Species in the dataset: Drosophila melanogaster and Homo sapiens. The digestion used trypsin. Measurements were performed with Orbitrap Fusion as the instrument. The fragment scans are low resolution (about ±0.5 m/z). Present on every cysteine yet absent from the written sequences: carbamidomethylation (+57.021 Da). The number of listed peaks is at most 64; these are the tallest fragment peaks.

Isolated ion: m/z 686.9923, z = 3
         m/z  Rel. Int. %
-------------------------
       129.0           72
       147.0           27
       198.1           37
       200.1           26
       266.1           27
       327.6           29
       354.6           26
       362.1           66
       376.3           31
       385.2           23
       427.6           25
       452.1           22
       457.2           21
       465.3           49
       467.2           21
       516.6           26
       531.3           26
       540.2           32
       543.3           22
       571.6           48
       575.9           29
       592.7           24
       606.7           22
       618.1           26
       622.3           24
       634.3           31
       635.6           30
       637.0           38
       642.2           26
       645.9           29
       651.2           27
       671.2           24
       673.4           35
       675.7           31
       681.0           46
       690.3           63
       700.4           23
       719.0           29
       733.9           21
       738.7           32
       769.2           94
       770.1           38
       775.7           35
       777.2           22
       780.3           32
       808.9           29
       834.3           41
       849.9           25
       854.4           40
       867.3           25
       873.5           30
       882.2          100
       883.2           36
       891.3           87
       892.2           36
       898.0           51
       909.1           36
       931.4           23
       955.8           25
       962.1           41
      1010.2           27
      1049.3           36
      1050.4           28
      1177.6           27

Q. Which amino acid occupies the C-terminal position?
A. Lysine [K].

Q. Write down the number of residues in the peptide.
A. 19 amino acid residues.

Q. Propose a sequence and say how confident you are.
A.
  HQAQCSGIQSANSSQLSQK [0.99]

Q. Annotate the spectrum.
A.
882.2,b8
769.2,b7
891.3,y8
129.0,y1-H2O
362.1,y3
690.3,y6
465.3,b4
681.0,precursor-H2O(3+)
770.1,b7 13C
1049.3,y10
883.2,b8 13C
892.2,y8 13C
645.9,y12(2+)
575.9,b11-H2O(2+)
1050.4,y10 13C
1010.2,b9
147.0,y1
1177.6,y11
266.1,b2
642.2,b12(2+)
385.2,b7(2+)
777.2,y7
457.2,y4-H2O

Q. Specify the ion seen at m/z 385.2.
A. The peak at m/z 385.2 comes from b7(2+), that is, the first 7 residues (HQAQCSG), charge 2+.